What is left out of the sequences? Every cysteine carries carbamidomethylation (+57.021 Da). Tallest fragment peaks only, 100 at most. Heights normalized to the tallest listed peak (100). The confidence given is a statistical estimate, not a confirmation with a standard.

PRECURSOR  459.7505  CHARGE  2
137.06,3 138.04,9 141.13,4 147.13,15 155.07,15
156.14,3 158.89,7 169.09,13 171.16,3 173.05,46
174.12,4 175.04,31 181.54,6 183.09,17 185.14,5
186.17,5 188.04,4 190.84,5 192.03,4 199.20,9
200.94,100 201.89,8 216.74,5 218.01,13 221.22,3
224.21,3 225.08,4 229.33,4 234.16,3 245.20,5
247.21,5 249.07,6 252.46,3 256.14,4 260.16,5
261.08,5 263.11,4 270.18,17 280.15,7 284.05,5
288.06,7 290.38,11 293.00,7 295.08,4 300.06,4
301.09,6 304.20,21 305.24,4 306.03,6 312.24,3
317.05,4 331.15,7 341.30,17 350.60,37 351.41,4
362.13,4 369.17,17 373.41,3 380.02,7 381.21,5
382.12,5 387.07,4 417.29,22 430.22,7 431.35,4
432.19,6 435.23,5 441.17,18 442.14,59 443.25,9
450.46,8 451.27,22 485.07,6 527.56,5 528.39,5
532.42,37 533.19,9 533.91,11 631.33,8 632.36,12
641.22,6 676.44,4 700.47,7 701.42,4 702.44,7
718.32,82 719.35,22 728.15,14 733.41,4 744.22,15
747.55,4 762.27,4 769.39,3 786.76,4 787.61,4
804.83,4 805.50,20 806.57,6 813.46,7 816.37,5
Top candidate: LSSVDLER
How sure: 99%
Modifications: none
Chemical formula: C38H67N11O15
Calculated monoisotopic mass: 917.4818 Da
Share of listed intensity explained: 44%
Bonds covered: 7 of 7
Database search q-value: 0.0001
Protein's organism: Escherichia coli
Precursor neutral mass: 917.486 Da
Ion assignments: 200.94: b2; 718.32: y6; 173.05: a2; 532.42: y4; 175.04: y1; 719.35: y6 isotope; 417.29: y3; 304.20: y2; 805.50: y7; 369.17: b4-H2O; 183.09: b2-H2O; 270.18: b3-H2O; 744.22: b7; 631.33: y5; 288.06: b3; 806.57: y7 isotope; 260.16: a3

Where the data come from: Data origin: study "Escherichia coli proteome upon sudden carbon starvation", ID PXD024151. The sample derives from Escherichia coli. Sample conditions: material: cells. Protease used: trypsin. Mass spectrometer: LTQ Orbitrap Elite. Fragmentation method: CID. Fragment masses are of low resolution, good to about 0.5 m/z.